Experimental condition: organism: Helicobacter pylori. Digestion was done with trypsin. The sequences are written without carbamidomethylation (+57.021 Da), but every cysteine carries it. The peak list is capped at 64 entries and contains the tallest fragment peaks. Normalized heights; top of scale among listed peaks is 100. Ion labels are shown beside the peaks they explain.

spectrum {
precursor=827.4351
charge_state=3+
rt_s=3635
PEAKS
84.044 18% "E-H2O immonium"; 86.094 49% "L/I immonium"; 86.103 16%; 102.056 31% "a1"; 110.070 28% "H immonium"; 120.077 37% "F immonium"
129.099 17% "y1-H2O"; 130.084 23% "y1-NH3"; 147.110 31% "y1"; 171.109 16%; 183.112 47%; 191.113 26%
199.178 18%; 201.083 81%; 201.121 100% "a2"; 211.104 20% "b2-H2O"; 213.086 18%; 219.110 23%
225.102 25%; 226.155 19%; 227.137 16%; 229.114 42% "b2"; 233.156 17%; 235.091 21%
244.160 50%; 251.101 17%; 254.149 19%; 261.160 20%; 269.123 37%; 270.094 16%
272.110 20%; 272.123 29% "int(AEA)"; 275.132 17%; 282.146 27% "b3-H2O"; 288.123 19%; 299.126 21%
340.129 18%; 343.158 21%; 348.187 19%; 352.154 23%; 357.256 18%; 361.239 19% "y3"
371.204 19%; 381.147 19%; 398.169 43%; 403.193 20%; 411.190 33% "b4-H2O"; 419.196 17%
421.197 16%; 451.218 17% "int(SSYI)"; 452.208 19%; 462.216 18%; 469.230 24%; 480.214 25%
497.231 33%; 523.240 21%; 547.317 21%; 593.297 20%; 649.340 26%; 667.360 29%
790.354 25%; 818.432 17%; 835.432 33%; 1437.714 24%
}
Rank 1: EVAEAVAFLLSDHSSYITGETLK
P(correct): 60%
Close rivals: n/a
Measured neutral mass: 2479.283 Da